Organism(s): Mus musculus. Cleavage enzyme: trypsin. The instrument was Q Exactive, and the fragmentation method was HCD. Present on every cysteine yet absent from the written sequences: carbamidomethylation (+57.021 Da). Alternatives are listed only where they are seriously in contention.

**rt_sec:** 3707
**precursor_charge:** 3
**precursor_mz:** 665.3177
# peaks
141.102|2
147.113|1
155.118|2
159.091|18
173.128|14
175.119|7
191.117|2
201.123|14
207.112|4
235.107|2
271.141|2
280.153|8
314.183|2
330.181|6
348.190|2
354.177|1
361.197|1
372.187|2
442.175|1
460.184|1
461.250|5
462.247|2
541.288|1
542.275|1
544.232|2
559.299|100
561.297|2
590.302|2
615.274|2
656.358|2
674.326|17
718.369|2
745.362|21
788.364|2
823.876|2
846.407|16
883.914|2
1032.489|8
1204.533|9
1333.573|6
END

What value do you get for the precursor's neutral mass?
M = (m/z − 1.00728) × 3 = 1992.931 Da.

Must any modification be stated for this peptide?
Yes, report a diglycine remnant of ubiquitin on K5.

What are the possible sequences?
LSFAK(gg)EGDWTADPTWR (confidence 99%)

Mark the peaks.
559.299 is y4+, 745.362 is y6+, 159.091 is imm(W), 674.326 is y5+, 846.407 is y7+, 173.128 is a2+, 201.123 is b2+, 1204.533 is y10+, 1032.489 is y8+, 280.153 is y4++, 175.119 is y1+, 1333.573 is y11+, 330.181 is b3-H2O+, 461.250 is int(FAK(gg)), 207.112 is int(SF-CO), 372.187 is int(K(gg)E), 462.247 is y3+, 235.107 is int(SF), 788.364 is y12++, 314.183 is int(AK(gg)), 823.876 is y13++, 348.190 is b3+, 544.232 is int(K(gg)EGD), 354.177 is int(K(gg)E-H2O), 361.197 is y2+, 542.275 is y4-NH3+, 541.288 is y4-H2O+, 460.184 is int(GDWT)